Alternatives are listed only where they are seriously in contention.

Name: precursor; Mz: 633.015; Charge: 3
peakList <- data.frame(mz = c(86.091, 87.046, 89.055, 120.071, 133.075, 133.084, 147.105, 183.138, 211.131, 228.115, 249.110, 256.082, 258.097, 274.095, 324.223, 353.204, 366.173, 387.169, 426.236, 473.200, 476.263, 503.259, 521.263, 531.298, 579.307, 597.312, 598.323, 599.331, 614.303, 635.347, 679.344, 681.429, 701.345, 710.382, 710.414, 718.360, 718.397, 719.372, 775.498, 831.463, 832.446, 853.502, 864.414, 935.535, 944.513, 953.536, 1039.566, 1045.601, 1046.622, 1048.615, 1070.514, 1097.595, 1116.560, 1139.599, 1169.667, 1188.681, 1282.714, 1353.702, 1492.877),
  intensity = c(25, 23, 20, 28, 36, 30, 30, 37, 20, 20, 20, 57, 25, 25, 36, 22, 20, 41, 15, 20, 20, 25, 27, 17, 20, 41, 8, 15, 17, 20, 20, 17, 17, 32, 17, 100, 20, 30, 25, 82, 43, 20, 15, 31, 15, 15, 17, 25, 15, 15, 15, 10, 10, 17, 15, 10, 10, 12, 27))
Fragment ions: y(6) at 718.360; y(7) +L at 831.463; y(8) +L at 944.513; y(9) +T at 1045.601; b(3) +N[+0.9840]SA at 274.095; b(6) +LPI at 597.312; b(7) +L at 710.414; b(10) +AAT at 953.536; y(5)-NH3 at 614.303; y(6)-NH3 at 701.345; y(11)-H2O at 1169.667; y(12)-H2O at 1282.714; y(14)-H2O at 1492.877; b(3)-H2O at 256.082; b(6)-H2O at 579.307; b(10)-H2O at 935.535; b(11)-H2O at 1048.615; int. LPI at 324.223; int. SQQE at 473.200; b(6) iso1 at 598.323; y(6) iso1 at 719.372; y(9) iso1 at 1046.622
Best candidate: N[+0.9840]SALPILAATLLSQQEVK (0.90)
Mods: deamidation on N1 | Cleavages seen: 7 of 17 | Order not fixed by the main ion series: N1-A3, L4-I6, S13-K18

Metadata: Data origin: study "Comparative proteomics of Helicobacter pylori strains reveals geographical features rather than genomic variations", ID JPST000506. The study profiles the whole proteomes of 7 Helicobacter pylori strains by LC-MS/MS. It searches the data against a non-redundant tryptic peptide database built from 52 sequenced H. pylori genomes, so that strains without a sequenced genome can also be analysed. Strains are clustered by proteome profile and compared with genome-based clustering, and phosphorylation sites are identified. Recorded for this sample: organism: Helicobacter pylori. The protease used was trypsin.